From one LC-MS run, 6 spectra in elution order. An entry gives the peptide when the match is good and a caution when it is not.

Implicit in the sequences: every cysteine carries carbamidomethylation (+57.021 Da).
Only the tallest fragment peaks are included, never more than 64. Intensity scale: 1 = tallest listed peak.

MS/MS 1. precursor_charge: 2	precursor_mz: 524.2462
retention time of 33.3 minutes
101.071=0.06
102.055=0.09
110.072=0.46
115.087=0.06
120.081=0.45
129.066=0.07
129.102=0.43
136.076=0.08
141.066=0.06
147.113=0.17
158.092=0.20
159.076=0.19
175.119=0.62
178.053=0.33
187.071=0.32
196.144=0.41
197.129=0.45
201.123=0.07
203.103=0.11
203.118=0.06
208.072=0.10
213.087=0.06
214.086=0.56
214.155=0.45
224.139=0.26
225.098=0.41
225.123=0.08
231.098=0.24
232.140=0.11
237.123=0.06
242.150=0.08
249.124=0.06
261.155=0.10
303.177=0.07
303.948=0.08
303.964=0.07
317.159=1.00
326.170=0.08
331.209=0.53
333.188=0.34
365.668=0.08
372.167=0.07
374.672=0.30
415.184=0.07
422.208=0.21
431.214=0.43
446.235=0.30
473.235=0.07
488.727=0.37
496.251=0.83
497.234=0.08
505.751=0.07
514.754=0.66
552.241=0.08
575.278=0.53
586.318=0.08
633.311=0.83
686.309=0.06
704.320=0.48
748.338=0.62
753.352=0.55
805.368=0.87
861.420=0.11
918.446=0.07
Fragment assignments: 175.119 y1 +R, 232.140 y2 +G, 333.188 y3 +T, 496.251 y4 +Y, 633.311 y5 +H, 317.159 y5++, 748.338 y6 +D, 374.672 y6++, 861.420 y7 +L, 431.214 y7++, 488.727 y8++ +D, 187.071 b2 +AD, 415.184 b4 +LD, 552.241 b5 +H, 158.092 y1-NH3, 365.668 y6-H2O++, 422.208 y7-H2O++, 159.076 a2, 110.072 imm(H), 136.076 imm(Y)
ID: ADLDHYTGR
Est. probability: 0.99
Formula: C44H66N14O16; Bond coverage: 8 of 8
Probable co-eluting peptide: QLTEEDGVR/2 at m/z 523.76, with 242.150 b2, 331.209 y3, 446.235 y4, 575.278 y5, 704.320 y6, 805.368 y7

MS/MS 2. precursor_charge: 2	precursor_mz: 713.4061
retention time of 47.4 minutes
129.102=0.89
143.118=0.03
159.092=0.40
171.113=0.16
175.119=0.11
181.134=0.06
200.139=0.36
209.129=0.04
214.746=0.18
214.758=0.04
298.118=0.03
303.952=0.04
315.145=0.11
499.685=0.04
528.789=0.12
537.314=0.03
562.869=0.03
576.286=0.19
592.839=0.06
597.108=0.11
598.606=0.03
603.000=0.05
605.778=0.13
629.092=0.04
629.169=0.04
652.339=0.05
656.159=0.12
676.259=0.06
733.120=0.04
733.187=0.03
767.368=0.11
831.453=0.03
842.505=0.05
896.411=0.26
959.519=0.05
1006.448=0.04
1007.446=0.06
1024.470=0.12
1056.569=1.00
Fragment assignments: 175.119 y1 +R, 831.453 y7, 959.519 y9 +GA, 1056.569 y10 +P, 528.789 y10++, 592.839 y11++ +K, 171.113 b2 +GL, 143.118 a2
ID: GLAKPGASEVVLER
Est. probability: 0.90
Formula: C62H108N18O20; Bond coverage: 6 of 13

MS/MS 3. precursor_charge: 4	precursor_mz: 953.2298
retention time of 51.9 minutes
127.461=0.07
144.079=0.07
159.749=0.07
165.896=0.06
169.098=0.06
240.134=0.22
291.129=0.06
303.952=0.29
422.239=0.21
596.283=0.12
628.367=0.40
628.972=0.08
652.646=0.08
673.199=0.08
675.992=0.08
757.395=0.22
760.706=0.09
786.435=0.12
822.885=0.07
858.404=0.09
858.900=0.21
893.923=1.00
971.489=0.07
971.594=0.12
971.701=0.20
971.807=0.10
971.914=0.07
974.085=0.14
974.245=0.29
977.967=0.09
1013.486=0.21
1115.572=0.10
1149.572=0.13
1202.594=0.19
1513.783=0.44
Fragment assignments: 628.367 y6, 786.435 y8 +GT, 1115.572 y11 +SNQ, 1202.594 y12 +S, 1513.783 y15 +PTL, 757.395 y15++, 822.885 b16++, 858.404 b17++ +A, 893.923 b18++ +A, 596.283 b18+++, 977.967 b20++ +PA, 1013.486 b21++ +A, 675.992 b21+++, 169.098 internal AP, 240.134 internal AAP
ID: TKPM[Oxidation]ASVSNAHTSSTQAAPAAVTAPTLSSNQGTPTSPVK
Est. probability: 0.90
Formula: C159H265N47O59S; Bond coverage: 10 of 38

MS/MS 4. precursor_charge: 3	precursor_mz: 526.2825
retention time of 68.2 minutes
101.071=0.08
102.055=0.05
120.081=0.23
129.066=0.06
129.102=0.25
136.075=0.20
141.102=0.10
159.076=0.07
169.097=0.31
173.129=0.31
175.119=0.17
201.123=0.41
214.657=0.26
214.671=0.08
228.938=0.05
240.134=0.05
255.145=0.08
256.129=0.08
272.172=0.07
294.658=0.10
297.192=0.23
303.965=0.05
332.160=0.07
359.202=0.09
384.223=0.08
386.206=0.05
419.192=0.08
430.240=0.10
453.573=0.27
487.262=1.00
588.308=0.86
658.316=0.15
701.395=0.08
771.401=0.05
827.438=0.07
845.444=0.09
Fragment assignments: 175.119 y1 +R, 272.172 y2 +P, 359.202 y3 +S, 430.240 y4 +A, 487.262 y5 +G, 588.308 y6 +T, 294.658 y6++, 701.395 y7 +L, 845.444 y9 +GS, 201.123 b2 +LS, 255.145 y2-NH3, 386.206 y8-NH3++, 827.438 y9-H2O, 771.401 b8-H2O, 173.129 a2, 101.071 internal GA-CO, 129.066 internal GA, 141.102 internal PA-CO, 159.076 internal TG, 169.097 internal PA, 256.129 internal SPA, 332.160 internal PAY, 419.192 internal SPAY, 136.075 imm(Y)
ID: LSPAYSLGSLTGASPR
Est. probability: 0.99
Formula: C69H113N19O23; Bond coverage: 9 of 15

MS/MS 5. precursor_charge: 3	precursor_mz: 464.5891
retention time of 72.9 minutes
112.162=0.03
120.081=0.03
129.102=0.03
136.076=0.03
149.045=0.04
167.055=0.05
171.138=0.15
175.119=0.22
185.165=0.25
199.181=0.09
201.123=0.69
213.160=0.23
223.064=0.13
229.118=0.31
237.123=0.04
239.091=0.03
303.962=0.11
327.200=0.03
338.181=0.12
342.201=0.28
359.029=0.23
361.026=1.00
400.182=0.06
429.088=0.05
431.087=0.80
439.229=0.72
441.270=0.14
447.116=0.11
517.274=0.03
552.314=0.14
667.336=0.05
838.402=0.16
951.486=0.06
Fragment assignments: 175.119 y1 +R, 338.181 y2 +Y, 439.229 y3 +T, 552.314 y4 +I, 667.336 y5 +D, 838.402 y7 +GN, 951.486 y8 +I, 229.118 b2 +DI, 342.201 b3 +I, 441.270 b4 +V, 517.274 y9-NH3++, 201.123 a2, 185.165 internal IV-CO, 213.160 internal IV, 400.182 internal IGND, 136.076 imm(Y)
ID: DIIVIGNDITYR
Est. probability: 0.99
Formula: C62H102N16O20; Bond coverage: 9 of 11

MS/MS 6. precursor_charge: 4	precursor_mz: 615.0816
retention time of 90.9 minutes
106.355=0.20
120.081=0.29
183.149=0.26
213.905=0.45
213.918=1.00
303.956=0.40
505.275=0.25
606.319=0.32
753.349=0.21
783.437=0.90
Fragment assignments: 505.275 y5, 606.319 y6 +T, 753.349 y7 +M[Oxidation], 783.437 b7
ID: TLRDPSLPLLELQDIM[Oxidation]TSVSGR
Est. probability: 0.60

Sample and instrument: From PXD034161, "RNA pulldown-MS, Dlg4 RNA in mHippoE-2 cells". Sample from Mus musculus. The study seeks RNA-binding proteins that prefer m6A-modified RNA, using a biotinylated RNA bait from a known m6A site in the Dlg4 (PSD-95) mRNA 3'-UTR. Lysates of a mouse hippocampal cell line were pulled down with m6A-RNA, unmodified A-RNA or no RNA, and the eluates were compared by proteomics. The sample: strain: mHippoE-2; material: hippocampal cell line lysate; extract: RNA pulldown, streptavidin-agarose, biotin elution. Proteins were subjected to digestion with trypsin. Instrument | Q Exactive HF.